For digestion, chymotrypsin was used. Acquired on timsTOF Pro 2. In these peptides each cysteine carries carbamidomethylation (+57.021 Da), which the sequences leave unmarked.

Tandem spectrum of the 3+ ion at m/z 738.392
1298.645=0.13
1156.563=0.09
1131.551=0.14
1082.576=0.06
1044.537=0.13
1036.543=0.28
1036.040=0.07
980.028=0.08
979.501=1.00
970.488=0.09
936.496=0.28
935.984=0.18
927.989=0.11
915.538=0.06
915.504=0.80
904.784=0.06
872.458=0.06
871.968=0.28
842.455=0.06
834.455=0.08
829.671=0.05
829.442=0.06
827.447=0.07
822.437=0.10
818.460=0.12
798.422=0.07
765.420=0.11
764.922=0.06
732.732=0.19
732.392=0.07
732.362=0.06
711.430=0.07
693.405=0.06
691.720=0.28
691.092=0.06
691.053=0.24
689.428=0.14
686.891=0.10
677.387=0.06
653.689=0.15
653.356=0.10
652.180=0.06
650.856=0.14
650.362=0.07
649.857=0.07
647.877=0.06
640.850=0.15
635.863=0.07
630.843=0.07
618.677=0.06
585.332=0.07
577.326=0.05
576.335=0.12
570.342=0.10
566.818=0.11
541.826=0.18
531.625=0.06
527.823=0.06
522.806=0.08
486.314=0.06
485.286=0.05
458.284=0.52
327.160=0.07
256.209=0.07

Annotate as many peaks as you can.
689.428  y5+
818.460  y6+ +E
915.504  y7+ +P
1044.537  y8+ +E
1131.551  y9+ +S
686.891  y11++ +LQ
764.922  y12++ +R
822.437  y13++ +D
871.968  y14++ +V
935.984  y15++ +Q
979.501  y16++ +S
1036.040  y17++ +I
570.342  b6+
1082.576  b10+
585.332  b11++ +S
1298.645  b12+ +E
649.857  b12++
970.488  y16-H2O++
936.496  b9-H2O+
576.335  b11-H2O++
640.850  b12-H2O++
732.392  precursor-H2O+++
732.732  precursor-NH3+++
485.286  RLQS internal
650.362  b12++ M+1
765.420  y12++ M+1
872.458  y14++ M+1

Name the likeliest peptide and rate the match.
AAISQVDRLQSEPESIRKW
Confidence in the match: 99%

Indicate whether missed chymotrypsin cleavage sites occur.
Missed sites: 1, after L9.